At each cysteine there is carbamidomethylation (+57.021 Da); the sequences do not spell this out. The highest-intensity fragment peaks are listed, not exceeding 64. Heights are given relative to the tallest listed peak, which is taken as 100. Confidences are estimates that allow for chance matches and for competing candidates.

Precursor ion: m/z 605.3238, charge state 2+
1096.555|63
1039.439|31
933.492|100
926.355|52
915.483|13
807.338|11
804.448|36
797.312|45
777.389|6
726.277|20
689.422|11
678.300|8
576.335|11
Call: IYEDIQTSLK
Probability: 99%
Formula: C54H88N12O19
Precursor mass error: +3.5 ppm
Matched intensity: 57%
Bond coverage: 5 of 9
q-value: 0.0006
Residues the ladder does not order: Q6-K10
Annotated peaks:
1096.555|63 y9
1039.439|31 unassigned
933.492|100 y8
926.355|52 unassigned
915.483|13 y8-H2O
807.338|11 unassigned
804.448|36 y7
797.312|45 unassigned
777.389|6 unassigned
726.277|20 unassigned
689.422|11 y6
678.300|8 unassigned
576.335|11 y5

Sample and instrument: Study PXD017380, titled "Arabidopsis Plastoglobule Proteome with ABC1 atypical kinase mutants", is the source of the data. The sample analysed here came from Arabidopsis thaliana. The sample: strain: Col-0; time: 2.5 weeks growth; medium: soil, 16 hour photoperiod. Proteins were digested with trypsin. The mass spectrometer was Q Exactive.